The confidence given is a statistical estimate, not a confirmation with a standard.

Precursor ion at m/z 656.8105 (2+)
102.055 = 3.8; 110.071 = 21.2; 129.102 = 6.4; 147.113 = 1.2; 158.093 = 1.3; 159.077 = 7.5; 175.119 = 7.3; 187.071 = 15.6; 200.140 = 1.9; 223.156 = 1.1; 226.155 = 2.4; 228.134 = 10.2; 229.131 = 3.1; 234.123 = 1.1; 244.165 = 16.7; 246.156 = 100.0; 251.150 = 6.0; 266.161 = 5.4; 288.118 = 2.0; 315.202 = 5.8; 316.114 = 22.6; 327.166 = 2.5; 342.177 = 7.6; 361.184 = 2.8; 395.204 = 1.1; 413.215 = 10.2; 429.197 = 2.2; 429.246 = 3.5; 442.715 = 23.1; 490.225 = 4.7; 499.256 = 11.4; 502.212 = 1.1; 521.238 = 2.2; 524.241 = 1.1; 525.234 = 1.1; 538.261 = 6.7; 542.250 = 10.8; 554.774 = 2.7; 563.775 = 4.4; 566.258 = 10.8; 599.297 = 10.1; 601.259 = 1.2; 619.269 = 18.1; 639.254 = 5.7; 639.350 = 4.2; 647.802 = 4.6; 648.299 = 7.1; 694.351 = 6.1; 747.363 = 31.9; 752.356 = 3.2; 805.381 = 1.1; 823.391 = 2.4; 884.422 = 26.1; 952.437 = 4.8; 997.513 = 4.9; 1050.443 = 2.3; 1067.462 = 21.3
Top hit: DAELHKEEDAR
Confidence: very high
Other candidates: none
Elemental formula: C53H85N17O22
Precursor mass error: +0.7 ppm
Source protein: Chaperone protein DnaK (dnaK, Q9ZMW4)
Residues the ladder does not order: none
Identified fragments:
* 246.156 = y2
* 747.363 = y6
* 884.422 = y7
* 442.715 = y7(2+)
* 316.114 = b3
* 1067.462 = b9
* 110.071 = H immonium
* 619.269 = y5
* 187.071 = b2
* 499.256 = y8(2+)
* 566.258 = b5
* 599.297 = y10(2+)
* 159.077 = a2
* 175.119 = y1
* 648.299 = prec-NH3(2+)
* 538.261 = a5
* 694.351 = b6
* 251.150 = int. LH
* 266.161 = int. HK
* 997.513 = y8
* 952.437 = b8
* 490.225 = y4
* 647.802 = prec-H2O(2+)
* 563.775 = y9(2+)
* 102.055 = E immonium
* 229.131 = y2-NH3
* 361.184 = y3
* 554.774 = y9-H2O(2+)
* 823.391 = b7
* 1050.443 = b9-NH3
* 429.197 = b4
* 288.118 = a3
* 158.093 = y1-NH3
* 601.259 = y5-H2O
* 395.204 = int. HKE
* 525.234 = b9-H2O(2+)
* 502.212 = int. KEED
* 805.381 = b7-H2O
* 223.156 = int. LH-CO

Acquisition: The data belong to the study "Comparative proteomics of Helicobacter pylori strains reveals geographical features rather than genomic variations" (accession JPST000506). Conditions of this sample: organism: Helicobacter pylori. Peptides were generated by digestion with trypsin.